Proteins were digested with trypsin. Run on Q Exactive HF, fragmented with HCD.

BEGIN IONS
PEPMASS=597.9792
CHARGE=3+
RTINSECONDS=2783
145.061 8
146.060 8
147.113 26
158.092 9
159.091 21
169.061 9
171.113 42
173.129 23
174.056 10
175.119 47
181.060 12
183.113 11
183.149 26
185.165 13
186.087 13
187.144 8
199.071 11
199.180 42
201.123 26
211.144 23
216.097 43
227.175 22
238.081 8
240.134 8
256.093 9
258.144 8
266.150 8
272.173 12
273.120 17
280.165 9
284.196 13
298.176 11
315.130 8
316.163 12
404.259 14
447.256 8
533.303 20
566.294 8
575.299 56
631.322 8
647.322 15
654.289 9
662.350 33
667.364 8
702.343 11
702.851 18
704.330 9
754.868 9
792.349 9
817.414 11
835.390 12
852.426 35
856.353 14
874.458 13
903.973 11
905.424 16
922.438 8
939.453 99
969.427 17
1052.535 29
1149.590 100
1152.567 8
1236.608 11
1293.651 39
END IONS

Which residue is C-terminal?
R = arginine.

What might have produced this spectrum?
GLLSQGSPLSW[Trp->Kynurenin]EETKR (prob. 90%)

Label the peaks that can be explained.
175.119 → y1 +R
404.259 → y3 +TK
533.303 → y4 +E
662.350 → y5 +E
852.426 → y6 +W[Trp->Kynurenin]
939.453 → y7 +S
1052.535 → y8 +L
1149.590 → y9 +P
575.299 → y9²⁺
1236.608 → y10 +S
1293.651 → y11 +G
647.322 → y11²⁺
754.868 → y13²⁺ +SQ
171.113 → b2 +GL
284.196 → b3 +L
158.092 → y1-NH3
835.390 → y6-NH3
566.294 → y9-H2O²⁺
702.343 → y12-H2O²⁺
145.061 → GS internal
173.129 → LS-CO internal
183.113 → LS-H2O internal
183.149 → PL-CO internal
186.087 → QG internal
199.180 → LL-CO internal
201.123 → LS internal
211.144 → PL internal
216.097 → SQ internal
227.175 → LL internal
273.120 → SQG internal
280.165 → SPL-H2O internal
298.176 → SPL internal
159.091 → immonium W
702.851 → y12-H2O²⁺ iso1

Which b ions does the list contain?
b2 and b3.

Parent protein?
Glutamate--cysteine ligase catalytic subunit (GCLC, P48506), residues 2 to 17.

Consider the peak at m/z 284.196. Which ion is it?
The signal at m/z 284.196 corresponds to b3, namely the first 3 residues (GLL), charge 1+.